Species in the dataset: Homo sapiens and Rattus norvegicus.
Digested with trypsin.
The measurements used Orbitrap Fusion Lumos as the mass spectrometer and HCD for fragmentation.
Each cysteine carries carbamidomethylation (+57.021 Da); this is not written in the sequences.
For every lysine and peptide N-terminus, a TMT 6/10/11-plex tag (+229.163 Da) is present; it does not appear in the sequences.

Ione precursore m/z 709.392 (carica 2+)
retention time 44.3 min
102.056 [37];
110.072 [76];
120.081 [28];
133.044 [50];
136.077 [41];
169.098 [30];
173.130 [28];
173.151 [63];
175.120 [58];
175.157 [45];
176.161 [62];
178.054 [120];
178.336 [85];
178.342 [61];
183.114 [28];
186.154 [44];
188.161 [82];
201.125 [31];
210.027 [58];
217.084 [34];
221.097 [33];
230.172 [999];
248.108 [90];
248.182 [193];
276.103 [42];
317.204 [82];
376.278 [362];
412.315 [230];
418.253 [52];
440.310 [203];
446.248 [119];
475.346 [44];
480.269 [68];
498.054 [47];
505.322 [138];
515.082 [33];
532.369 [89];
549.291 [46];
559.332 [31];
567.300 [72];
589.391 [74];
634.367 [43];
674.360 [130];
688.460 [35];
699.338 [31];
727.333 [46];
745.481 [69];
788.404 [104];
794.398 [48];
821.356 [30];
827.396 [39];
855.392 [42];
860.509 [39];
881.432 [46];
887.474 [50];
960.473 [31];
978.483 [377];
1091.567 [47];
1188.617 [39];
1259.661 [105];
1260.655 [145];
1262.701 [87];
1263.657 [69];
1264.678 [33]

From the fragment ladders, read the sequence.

With a charge of 2+, the precursor at m/z 709.392 amounts to 1416.769 Da as a neutral molecule.

We read the y series from the C-terminus, starting from water plus a proton (19.018):
y1 376.278: +357.260 = K(+229.16)
y2 505.322: +129.044 = E
y3 634.367: +129.045 = E
y4 794.398: +160.031 = C(+57.02)
y5 881.432: +87.034 = S
y6 978.483: +97.051 = P
y7 1091.567: +113.084 = L/I
From the last y ion to the whole peptide (MH+): 326.21 = P with the terminal +229.16

It matches PLPSCEEK, which is 1416.769 Da by calculation. The ladders do not distinguish L from I.

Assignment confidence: 99%
Annotation:
| m/z | ion |
|---|---|
| 376.278 | y1 |
| 505.322 | y2 |
| 634.367 | y3 |
| 794.398 | y4 |
| 881.432 | y5 |
| 978.483 | y6 |
| 1091.567 | y7 |
| 440.310 | b2 |
| 960.473 | y6-H2O |
| 412.315 | a2 |
| 102.056 | imm(E) |
| 133.044 | imm(C(cam)) |
| 230.172 | cleaved tag |